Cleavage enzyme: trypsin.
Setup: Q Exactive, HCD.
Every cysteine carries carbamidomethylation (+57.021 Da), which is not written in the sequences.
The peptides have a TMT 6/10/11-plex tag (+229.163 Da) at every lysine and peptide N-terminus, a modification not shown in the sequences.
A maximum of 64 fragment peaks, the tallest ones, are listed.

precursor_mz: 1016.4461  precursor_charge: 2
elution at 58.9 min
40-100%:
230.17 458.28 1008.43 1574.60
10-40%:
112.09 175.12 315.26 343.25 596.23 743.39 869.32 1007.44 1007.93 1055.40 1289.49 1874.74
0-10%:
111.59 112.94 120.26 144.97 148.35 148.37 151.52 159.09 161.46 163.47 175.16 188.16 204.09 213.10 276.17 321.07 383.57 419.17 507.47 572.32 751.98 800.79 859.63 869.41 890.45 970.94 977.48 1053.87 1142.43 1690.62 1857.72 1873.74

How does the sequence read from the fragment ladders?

From precursor m/z 1016.4461 and charge 2+, the neutral mass comes to 2030.878 Da.

Take water plus a proton (19.018) as the start and read the y series from the C-terminus:
y1 175.12: +156.10 = R
y2 276.17: +101.05 = T
y4 596.23: +320.06 = a mass that would fit C(+57.02) + C(+57.02)
y 869.32: +273.09 = a gap that this step does not resolve
y 1055.40: +186.08 = W
y 1142.43: +87.03 = S
y 1289.49: +147.06 = F
y 1574.60: +285.11 = a gap that this step does not resolve
From the end of the y ladder to the whole peptide (MH+): 457.28 = possibly D + L/I, or E + V, after taking off the terminal +229.16

From a start of one proton (1.007), the b ions read from the N-terminal end:
b1 343.25: +342.24 = L/I with the terminal +229.16
b2 458.28: +115.03 = D
b3 572.32: +114.04 = N
b5 743.39: +171.07 = possibly G + N
b6 890.45: +147.06 = F
b7 977.48: +87.03 = S

Putting the steps together: LDN(171.07 Da)FSW(273.09 Da)(320.06 Da)TR. This is not a full sequence. Mass does not tell L from I, so L stands for either.

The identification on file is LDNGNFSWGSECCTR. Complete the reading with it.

- GN: calculated 171.064, observed 171.07
- GSE: calculated 273.096, observed 273.09
- C[+57.0215]C[+57.0215]: calculated 320.061, observed 320.06
The whole peptide comes to 2030.878 Da, against 2030.878 measured.

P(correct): 0.99
Peaks accounted for: y1 (175.12); y2 (276.17); y4 (596.23); y7 (869.32); y8 (1055.40); y9 (1142.43); y10 (1289.49); y13 (1574.60); b1 (343.25); b2 (458.28); b3 (572.32); b5 (743.39); b6 (890.45); b7 (977.48); y3-17 (419.17); a1 (315.26); p-18(2+) (1007.44); p-17(2+) (1007.93); int(CC) (321.07); immonium R-17 (112.09); immonium W (159.09); whole tag (230.17); p-17(2+) M+1 (1008.43)